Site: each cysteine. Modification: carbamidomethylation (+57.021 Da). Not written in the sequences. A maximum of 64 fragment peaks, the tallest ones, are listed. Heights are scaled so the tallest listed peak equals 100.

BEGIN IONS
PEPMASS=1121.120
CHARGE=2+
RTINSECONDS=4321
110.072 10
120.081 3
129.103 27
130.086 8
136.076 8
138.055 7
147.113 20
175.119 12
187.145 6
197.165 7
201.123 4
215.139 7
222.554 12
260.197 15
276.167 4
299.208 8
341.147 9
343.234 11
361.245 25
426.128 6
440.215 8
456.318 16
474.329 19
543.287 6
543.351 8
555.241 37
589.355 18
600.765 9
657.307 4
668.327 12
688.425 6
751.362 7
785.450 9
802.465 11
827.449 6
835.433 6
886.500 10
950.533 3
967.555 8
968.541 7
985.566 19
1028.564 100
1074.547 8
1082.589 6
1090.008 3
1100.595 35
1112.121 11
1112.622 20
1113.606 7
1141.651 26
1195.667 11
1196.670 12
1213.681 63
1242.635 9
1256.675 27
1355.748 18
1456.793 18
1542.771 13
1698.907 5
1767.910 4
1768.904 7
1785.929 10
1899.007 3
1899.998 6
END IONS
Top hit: KTILSNQTVDIPENVDITLK, probability 99%
Mods: none
Elemental formula: C98H169N25O34
Calculated mass: 2240.2264 Da
Cleavages seen: 15 of 19
Protein match: Large ribosomal subunit protein uL6 (RPL9, P32969)
Location: 2-21
Taxon: Homo sapiens
Observed mass: 2240.225 Da
Order not shown by the fragments: K1-I3, N6-Q7, P12-E13
Fragment matches:
- y1, 147.113
- y2, 260.197
- y3, 361.245
- y4, 474.329
- y5, 589.355
- y6, 688.425
- y7, 802.465
- y9, 1028.564
- y10, 1141.651
- y11, 1256.675
- y12, 1355.748
- y13, 1456.793
- y15, 1698.907
- y16, 1785.929
- y17, 1899.007
- b3, 343.234
- b4, 456.318
- b5, 543.351
- b7, 785.450
- b8, 886.500
- b9, 985.566
- b10, 1100.595
- b11, 1213.681
- b16, 1767.910
- y1-H2O, 129.103
- y1-NH3, 130.086
- y16-NH3, 1768.904
- b9-H2O, 967.555
- b9-NH3, 968.541
- b10-H2O, 1082.589
- b11-H2O, 1195.667
- prec-H2O(2+), 1112.121
- TI-CO internal, 187.145
- LS internal, 201.123
- TI internal, 215.139
- PEN internal, 341.147
- PENV internal, 440.215
- PENVD internal, 555.241
- PENVDI internal, 668.327
- prec-H2O(2+)+i, 1112.622
- b11-H2O+i, 1196.670
- y17+i, 1899.998

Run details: This one is from Homo sapiens. Digestion of the proteins employed trypsin. Dissociation method: HCD.